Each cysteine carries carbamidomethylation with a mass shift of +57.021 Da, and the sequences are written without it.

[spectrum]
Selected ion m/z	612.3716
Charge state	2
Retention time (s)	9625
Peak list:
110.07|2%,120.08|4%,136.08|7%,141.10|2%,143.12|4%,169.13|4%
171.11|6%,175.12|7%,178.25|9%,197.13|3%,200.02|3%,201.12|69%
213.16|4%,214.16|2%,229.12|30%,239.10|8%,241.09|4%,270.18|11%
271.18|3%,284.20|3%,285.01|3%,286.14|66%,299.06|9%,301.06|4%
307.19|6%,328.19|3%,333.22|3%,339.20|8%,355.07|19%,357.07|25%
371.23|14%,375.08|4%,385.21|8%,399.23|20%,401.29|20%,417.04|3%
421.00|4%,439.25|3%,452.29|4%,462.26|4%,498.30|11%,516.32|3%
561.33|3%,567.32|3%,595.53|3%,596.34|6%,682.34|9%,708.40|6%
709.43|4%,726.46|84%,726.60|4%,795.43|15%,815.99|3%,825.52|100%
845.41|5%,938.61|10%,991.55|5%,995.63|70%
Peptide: DIGLVLPDLLR, 0.99
Intensity explained: 72% | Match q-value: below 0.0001
Labelled peaks:
825.52 → y7
726.46 → y6
995.63 → y9
201.12 → a2
286.14 → b3
229.12 → b2
399.23 → b4
401.29 → y3
371.23 → a4
270.18 → internal GLV
498.30 → b5
938.61 → y8
175.12 → y1
596.34 → y5-NH3
171.11 → internal IG
307.19 → y5++
709.43 → y6-NH3
213.16 → internal LV
143.12 → internal IG-CO
516.32 → y4
284.20 → internal IGL

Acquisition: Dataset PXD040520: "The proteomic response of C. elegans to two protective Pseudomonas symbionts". Sample origin: Caenorhabditis elegans. Conditions of this sample: material: whole body; genotype: wild type; treatment: Pseudomonas lurida MYb11; time: 12 h post L4 (young adult); medium: peptone-free medium plates. Peptides were produced with trypsin as the protease. Fragmentation by HCD; spectra measured on Orbitrap Fusion Lumos.